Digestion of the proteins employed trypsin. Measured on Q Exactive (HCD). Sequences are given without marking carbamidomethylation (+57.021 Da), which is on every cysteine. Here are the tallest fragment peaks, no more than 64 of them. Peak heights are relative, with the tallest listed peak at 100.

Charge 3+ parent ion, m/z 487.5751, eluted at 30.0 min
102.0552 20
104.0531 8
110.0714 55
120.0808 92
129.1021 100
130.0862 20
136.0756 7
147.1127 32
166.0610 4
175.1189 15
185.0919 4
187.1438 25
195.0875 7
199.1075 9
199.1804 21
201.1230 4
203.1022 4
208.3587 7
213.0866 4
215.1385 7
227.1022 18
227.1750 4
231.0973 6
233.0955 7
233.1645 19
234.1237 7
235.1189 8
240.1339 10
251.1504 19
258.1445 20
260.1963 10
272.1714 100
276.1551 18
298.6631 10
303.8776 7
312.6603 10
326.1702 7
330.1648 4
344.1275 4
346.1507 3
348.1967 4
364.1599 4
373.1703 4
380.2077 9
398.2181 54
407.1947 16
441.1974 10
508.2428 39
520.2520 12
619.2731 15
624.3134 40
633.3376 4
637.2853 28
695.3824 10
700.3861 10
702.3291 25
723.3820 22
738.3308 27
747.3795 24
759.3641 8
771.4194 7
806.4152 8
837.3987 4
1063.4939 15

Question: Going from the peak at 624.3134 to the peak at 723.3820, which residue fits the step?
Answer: The peaks are 99.0686 apart, matching valine (V) with residue mass 99.0684.

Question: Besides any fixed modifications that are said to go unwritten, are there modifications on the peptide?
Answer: No modifications to list.

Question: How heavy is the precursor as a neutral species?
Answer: Multiplying (m/z − 1.00728) by 3 gives a neutral mass of 1459.703 Da.

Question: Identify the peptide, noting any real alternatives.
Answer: FLHPEVTETMEK - 0.99

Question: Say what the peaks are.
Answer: 147.1127 y1 +K | 276.1551 y2 +E | 407.1947 y3 +M | 508.2428 y4 +T | 637.2853 y5 +E | 738.3308 y6 +T | 837.3987 y7 +V | 1063.4939 y9 +PE | 398.2181 b3 +FLH | 624.3134 b5 +PE | 312.6603 b5(2+) | 723.3820 b6 +V | 129.1021 y1-18 | 130.0862 y1-17 | 258.1445 y2-18 | 619.2731 y5-18 | 380.2077 b3-18 | 806.4152 b7-18 | 233.1645 a2 | 695.3824 a6 | 199.1075 int. PE-28 | 201.1230 int. VT | 203.1022 int. TE-28 | 213.0866 int. TE-18 | 227.1022 int. PE | 231.0973 int. TE | 233.0955 int. TM | 235.1189 int. HP | 251.1504 int. LH | 326.1702 int. PEV | 330.1648 int. EVT | 346.1507 int. HPE-18 | 364.1599 int. HPE | 102.0552 immonium E | 104.0531 immonium M | 110.0714 immonium H | 120.0808 immonium F

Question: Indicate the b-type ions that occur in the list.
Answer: b3, b5 and b6.

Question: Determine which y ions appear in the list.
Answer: y1, y2, y3, y4, y5, y6, y7 and y9.

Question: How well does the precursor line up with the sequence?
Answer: The theoretical value, m/z 487.5745, yields a relative error of +1.2 ppm.